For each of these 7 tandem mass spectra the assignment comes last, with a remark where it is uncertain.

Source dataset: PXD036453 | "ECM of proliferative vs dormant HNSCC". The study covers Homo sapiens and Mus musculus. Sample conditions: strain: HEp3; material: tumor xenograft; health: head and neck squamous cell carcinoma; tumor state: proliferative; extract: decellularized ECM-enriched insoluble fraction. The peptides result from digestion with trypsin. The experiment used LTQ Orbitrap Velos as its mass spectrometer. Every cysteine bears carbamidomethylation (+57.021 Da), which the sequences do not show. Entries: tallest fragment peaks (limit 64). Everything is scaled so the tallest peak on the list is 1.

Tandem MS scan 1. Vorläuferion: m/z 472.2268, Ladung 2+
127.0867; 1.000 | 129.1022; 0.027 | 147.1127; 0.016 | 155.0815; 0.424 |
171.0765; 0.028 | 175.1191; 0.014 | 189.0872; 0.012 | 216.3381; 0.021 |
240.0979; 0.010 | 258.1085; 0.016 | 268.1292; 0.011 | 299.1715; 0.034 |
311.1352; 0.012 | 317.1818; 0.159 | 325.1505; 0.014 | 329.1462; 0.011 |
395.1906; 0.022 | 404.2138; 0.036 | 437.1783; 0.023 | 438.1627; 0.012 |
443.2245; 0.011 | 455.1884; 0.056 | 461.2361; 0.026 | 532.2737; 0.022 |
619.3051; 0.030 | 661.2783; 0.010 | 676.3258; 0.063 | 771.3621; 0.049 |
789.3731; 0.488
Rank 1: GPP[Oxidation]GSAGSP[Oxidation]GK, leaning, 75%
Interpreted peaks: 127.0867: a2, 789.3731: y9, 155.0815: b2, 317.1818: y3, 676.3258: y8, 771.3621: y9-18, 404.2138: y4, 299.1715: y3-18, 619.3051: y7, 171.0765: internal-P[Oxidation]G, 129.1022: y1-18, 461.2361: y5, 395.1906: y9(2+), 532.2737: y6, 147.1127: y1, 258.1085: internal-P[Oxidation]GS, 325.1505: b4, 329.1462: internal-P[Oxidation]GSA, 443.2245: y5-18, 268.1292: b3, 240.0979: internal-P[Oxidation]GS-18

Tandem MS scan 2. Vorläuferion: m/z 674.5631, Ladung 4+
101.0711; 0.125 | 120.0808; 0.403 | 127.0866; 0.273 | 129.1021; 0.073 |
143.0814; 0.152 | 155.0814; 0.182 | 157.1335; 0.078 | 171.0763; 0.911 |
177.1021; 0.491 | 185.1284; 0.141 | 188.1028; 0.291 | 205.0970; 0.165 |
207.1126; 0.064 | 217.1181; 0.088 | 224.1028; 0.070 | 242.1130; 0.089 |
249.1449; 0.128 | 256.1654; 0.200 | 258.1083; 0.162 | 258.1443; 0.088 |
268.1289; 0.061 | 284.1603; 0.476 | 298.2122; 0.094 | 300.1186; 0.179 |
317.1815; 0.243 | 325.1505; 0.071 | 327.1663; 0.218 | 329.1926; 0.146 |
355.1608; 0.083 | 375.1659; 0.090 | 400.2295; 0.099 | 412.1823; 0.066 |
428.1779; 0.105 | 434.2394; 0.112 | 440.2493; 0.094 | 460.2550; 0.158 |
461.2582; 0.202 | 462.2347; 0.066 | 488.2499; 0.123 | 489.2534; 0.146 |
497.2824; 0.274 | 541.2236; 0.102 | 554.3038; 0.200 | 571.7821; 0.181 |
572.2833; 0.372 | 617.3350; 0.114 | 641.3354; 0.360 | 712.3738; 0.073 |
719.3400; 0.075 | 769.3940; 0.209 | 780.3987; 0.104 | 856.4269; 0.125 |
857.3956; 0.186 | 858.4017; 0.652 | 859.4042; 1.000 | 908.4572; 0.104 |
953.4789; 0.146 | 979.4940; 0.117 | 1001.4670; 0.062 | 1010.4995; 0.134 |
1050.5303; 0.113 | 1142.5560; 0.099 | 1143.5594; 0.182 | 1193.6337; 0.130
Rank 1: GFSGLQGPP[Oxidation]GSP[Oxidation]GSP[Oxidation]GEQGPSGASGPAGPR, doubtful, 35%
Interpreted peaks: 177.1021: a2, 120.0808: imm F, 572.2833: b6-18, 641.3354: y7, 497.2824: y5, 769.3940: y9, 554.3038: y6, 300.1186: internal-P[Oxidation]GE, 205.0970: b2, 258.1083: internal-P[Oxidation]GS, 953.4789: y11, 329.1926: y3, 1010.4995: y12, 249.1449: y5(2+), 856.4269: y10, 101.0711: imm Q, 434.2394: a5, 428.1779: internal-P[Oxidation]GEQ, 400.2295: y4, 242.1130: internal-GPS, 258.1443: internal-SGL, 355.1608: internal-PP[Oxidation]GS, 719.3400: y16(2+), 712.3738: y8, 325.1505: internal-GPP[Oxidation]G, 224.1028: internal-GPS-18, 412.1823: internal-EQGP, 462.2347: b5, 1001.4670: b11, 268.1289: internal-GPP[Oxidation]

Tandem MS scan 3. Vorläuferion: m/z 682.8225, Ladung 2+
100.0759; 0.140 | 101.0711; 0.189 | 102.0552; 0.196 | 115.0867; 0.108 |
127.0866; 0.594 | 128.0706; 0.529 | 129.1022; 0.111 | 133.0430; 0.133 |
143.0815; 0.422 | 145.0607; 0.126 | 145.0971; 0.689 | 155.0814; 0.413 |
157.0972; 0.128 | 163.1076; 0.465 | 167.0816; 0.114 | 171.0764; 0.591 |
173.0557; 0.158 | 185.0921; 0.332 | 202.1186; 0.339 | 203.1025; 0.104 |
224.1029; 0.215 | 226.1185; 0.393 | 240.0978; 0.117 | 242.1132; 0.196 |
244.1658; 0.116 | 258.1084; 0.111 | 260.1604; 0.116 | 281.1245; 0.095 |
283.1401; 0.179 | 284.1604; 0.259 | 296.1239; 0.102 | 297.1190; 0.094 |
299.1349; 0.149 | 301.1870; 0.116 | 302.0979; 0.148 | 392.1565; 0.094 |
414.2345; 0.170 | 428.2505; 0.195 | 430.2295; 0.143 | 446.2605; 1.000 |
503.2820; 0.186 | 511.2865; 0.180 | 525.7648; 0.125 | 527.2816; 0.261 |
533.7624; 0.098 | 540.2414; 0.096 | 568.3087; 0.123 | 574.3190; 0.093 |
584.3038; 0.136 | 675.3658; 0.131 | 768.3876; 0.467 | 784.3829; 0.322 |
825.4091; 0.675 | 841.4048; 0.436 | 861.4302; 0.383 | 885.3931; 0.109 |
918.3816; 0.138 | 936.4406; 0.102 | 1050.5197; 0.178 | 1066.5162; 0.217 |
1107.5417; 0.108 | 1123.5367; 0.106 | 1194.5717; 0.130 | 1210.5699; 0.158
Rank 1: GPSGP[Oxidation]QGPSGP[Oxidation]P[Oxidation]GPK, doubtful, 35% or GPSGP[Oxidation]QGP[Oxidation]SGPP[Oxidation]GPK, doubtful, 30%
These differ only in where the modification sits.
Interpreted peaks (first sequence): 825.4091: y9, 127.0866: a2, 768.3876: y8, 155.0814: b2, 527.2816: y5, 284.1604: y3-17, 1066.5162: y11, 224.1029: b3-18, 242.1132: b3, 101.0711: imm Q, 283.1401: internal-QGP, 414.2345: y4, 1210.5699: y13, 299.1349: b4, 584.3038: y6, 240.0978: internal-SGP[Oxidation]-18, 244.1658: y2, 301.1870: y3, 258.1084: internal-SGP[Oxidation], 129.1022: y1-18, 1123.5367: y12, 936.4406: y10-17, 533.7624: y11(2+), 540.2414: b6, 281.1245: b4-18

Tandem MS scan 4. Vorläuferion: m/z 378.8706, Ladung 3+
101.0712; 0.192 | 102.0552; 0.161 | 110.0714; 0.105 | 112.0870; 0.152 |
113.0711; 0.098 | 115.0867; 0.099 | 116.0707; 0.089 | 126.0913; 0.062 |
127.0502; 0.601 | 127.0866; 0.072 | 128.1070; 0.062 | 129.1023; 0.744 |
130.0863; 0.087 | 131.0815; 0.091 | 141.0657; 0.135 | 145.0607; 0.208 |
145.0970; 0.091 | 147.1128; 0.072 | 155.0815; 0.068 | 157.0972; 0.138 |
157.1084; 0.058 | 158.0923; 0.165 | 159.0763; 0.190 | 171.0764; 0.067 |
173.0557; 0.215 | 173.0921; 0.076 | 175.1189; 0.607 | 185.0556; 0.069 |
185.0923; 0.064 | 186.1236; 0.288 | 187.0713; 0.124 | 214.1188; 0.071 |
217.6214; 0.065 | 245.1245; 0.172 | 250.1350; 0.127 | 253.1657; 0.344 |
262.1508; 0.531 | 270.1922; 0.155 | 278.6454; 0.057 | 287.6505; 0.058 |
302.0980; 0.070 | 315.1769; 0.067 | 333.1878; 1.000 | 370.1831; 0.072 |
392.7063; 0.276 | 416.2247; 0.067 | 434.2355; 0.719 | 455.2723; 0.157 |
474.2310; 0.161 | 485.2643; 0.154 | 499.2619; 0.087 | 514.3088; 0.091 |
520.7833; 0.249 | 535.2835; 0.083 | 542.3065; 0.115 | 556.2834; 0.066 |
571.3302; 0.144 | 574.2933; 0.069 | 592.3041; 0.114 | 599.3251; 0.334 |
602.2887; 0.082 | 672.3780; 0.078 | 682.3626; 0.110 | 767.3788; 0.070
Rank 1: LRQGSGTTASR as its M+1 isotope, fairly confident, 90%
Modifications: none
Interpreted peaks: 333.1878: y3, 434.2355: y4, 175.1189: y1, 127.0502: internal-GS-18, 262.1508: y2, 253.1657: b2-17, 599.3251: b6, 145.0607: internal-GS, 101.0712: imm Q, 159.0763: internal-GT, 245.1245: y2-17, 158.0923: y1-17, 455.2723: b4, 270.1922: b2, 112.0870: imm R-17, 571.3302: a6, 141.0657: internal-GT-18, 542.3065: b5, 592.3041: y6, 682.3626: b7-18, 131.0815: internal-GT-28, 145.0970: internal-TA-28, 514.3088: a5, 535.2835: y5, 173.0921: internal-TA, 127.0866: b2-17(2+), 574.2933: y6-18, 155.0815: internal-TA-18, 416.2247: y4-18, 315.1769: y3-18, 217.6214: y4(2+), 157.1084: y1-18, 287.6505: y6-18(2+)

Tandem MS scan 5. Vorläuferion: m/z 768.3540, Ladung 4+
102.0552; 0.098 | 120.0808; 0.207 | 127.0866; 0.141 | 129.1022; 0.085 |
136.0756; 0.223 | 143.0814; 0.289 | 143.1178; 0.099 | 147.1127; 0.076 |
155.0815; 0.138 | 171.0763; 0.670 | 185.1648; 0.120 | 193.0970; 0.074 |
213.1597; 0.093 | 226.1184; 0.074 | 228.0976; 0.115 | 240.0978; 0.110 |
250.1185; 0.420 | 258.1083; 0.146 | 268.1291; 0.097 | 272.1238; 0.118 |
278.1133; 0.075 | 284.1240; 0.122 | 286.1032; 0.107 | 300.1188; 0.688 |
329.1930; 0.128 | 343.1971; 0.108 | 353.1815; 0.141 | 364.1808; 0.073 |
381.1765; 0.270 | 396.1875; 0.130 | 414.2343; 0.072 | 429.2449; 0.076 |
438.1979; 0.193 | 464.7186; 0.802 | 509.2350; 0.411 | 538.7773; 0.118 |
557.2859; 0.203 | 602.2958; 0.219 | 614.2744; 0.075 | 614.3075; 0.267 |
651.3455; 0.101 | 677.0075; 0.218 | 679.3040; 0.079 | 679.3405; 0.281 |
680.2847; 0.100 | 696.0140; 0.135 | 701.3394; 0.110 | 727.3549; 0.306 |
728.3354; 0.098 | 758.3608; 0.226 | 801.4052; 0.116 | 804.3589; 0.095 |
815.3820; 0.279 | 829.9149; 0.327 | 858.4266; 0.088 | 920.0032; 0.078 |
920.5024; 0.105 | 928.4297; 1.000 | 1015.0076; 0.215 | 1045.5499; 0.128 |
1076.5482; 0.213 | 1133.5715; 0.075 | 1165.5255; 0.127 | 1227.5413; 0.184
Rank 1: GLP[Oxidation]GPP[Oxidation]GAP[Oxidation]GPQGFQGPPGEP[Oxidation]GEP[Oxidation]GGSGPMGPR, doubtful, 25%
Interpreted peaks: 928.4297: y10, 464.7186: y10(2+), 300.1188: internal-GEP[Oxidation], 509.2350: internal-P[Oxidation]GPP[Oxidation]GA, 679.3405: b8, 815.3820: y9, 381.1765: internal-P[Oxidation]GPP[Oxidation], 614.3075: y6, 758.3608: y8, 120.0808: imm F, 557.2859: y5, 438.1979: internal-P[Oxidation]GPP[Oxidation]G, 1227.5413: y13, 396.1875: internal-P[Oxidation]GPQ, 329.1930: y3, 284.1240: internal-PGE, 228.0976: internal-P[Oxidation]GG, 701.3394: y7, 651.3455: a8, 143.1178: a2, 102.0552: imm E, 268.1291: internal-P[Oxidation]GP, 804.3589: y17(2+), 614.2744: y13(2+)

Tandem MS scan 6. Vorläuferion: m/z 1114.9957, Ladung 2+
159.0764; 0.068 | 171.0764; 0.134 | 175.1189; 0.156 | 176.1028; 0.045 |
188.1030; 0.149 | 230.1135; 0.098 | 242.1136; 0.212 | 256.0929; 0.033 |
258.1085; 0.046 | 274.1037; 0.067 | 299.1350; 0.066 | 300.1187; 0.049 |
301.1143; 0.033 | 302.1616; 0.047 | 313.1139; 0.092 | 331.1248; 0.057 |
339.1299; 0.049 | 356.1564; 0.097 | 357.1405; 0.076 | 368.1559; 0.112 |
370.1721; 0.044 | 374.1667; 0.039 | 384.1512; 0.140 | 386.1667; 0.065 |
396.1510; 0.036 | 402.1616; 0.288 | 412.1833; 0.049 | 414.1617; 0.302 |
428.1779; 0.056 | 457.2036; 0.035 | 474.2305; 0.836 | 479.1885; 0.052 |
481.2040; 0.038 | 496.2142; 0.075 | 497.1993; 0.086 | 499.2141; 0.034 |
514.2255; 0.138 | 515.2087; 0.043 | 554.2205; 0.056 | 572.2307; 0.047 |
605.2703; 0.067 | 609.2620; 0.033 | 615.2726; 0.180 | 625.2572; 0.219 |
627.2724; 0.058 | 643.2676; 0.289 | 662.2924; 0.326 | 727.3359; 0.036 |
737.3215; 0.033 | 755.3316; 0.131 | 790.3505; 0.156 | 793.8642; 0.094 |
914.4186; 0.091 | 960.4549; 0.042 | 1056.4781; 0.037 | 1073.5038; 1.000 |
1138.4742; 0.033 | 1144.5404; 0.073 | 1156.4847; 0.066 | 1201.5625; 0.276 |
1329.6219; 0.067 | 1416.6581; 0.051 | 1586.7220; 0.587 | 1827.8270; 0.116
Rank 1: GDTGAP[Oxidation]GAP[Oxidation]GSQGAP[Oxidation]GLQGMP[Oxidation]GER, leaning, 75%
Interpreted peaks: 1073.5038: y10, 474.2305: y4, 1586.7220: y16, 662.2924: y6, 643.2676: b8, 402.1616: b5, 1201.5625: y12, 625.2572: b8-18, 242.1136: internal-GAP[Oxidation], 615.2726: a8, 175.1189: y1, 790.3505: y7, 384.1512: b5-18, 514.2255: internal-P[Oxidation]GSQGA, 171.0764: internal-P[Oxidation]G, 1827.8270: y19, 230.1135: internal-TGA, 793.8642: y16(2+), 313.1139: b4-18, 914.4186: y19(2+), 497.1993: b6-18, 1144.5404: y11, 159.0764: internal-TG, 274.1037: b3, 605.2703: y5, 1329.6219: y13, 299.1350: internal-GAP[Oxidation]G, 1156.4847: b14, 386.1667: internal-P[Oxidation]GSQ, 331.1248: b4, 554.2205: b7-18, 1416.6581: y14, 412.1833: internal-P[Oxidation]GAP[Oxidation]G, 300.1187: internal-P[Oxidation]GE, 572.2307: b7, 258.1085: internal-P[Oxidation]GS, 370.1721: internal-QGAP[Oxidation], 515.2087: b6, 960.4549: y9, 374.1667: a5, 1056.4781: y10-17, 457.2036: y4-17, 499.2141: internal-P[Oxidation]GAP[Oxidation]GS, 256.0929: b3-18, 1138.4742: b14-18

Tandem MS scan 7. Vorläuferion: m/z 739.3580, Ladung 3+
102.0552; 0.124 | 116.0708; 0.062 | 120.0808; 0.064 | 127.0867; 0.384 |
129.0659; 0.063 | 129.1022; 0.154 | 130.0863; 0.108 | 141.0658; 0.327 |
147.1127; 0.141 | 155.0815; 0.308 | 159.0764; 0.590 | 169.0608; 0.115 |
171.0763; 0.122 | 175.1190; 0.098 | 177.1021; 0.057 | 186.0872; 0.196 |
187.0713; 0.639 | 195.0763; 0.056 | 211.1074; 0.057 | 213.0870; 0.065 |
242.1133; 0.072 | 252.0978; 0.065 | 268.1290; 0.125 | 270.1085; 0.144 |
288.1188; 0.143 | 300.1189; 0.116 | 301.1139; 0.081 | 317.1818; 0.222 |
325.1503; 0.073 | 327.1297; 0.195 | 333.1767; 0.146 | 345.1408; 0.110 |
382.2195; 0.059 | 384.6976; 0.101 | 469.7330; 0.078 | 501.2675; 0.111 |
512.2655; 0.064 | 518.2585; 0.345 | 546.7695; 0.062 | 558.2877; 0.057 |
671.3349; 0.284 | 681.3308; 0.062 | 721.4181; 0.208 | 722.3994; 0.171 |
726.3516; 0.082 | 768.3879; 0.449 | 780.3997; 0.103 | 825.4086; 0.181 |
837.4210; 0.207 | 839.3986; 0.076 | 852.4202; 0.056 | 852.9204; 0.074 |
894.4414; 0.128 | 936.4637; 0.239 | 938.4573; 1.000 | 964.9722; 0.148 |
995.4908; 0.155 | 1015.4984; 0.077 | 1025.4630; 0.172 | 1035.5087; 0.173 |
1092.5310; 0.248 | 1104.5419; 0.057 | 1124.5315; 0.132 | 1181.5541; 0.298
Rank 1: GETGPAGRP[Oxidation]GEVGPP[Oxidation]GPP[Oxidation]GPAGEK, fairly confident, 90%
Modifications: oxidation on P9, oxidation on P15 and oxidation on P18
Interpreted peaks: 938.4573: y10, 187.0713: b2, 159.0764: a2, 768.3879: y8, 127.0867: internal-GP-28, 518.2585: y11(2+), 155.0815: internal-GP, 1181.5541: b13, 671.3349: y7, 1092.5310: y12, 936.4637: y20(2+), 327.1297: b4-18, 825.4086: y9, 1035.5087: y11, 1025.4630: b11, 129.1022: y1-18, 964.9722: y21(2+), 333.1767: y3, 270.1085: b3-18, 288.1188: b3, 147.1127: y1, 1124.5315: b12, 268.1290: internal-GPP[Oxidation], 102.0552: imm E, 171.0763: internal-P[Oxidation]G, 300.1189: internal-P[Oxidation]GE, 169.0608: b2-18, 501.2675: y5, 345.1408: b4, 130.0863: y1-17, 384.6976: y8(2+), 726.3516: b8, 469.7330: y10(2+), 1015.4984: y22(2+), 839.3986: b9, 852.9204: y18(2+) iso1, 325.1503: internal-GPP[Oxidation]G, 129.0659: internal-AG, 546.7695: y12(2+), 382.2195: internal-PAGR, 558.2877: y6, 211.1074: internal-PP[Oxidation], 852.4202: y18(2+)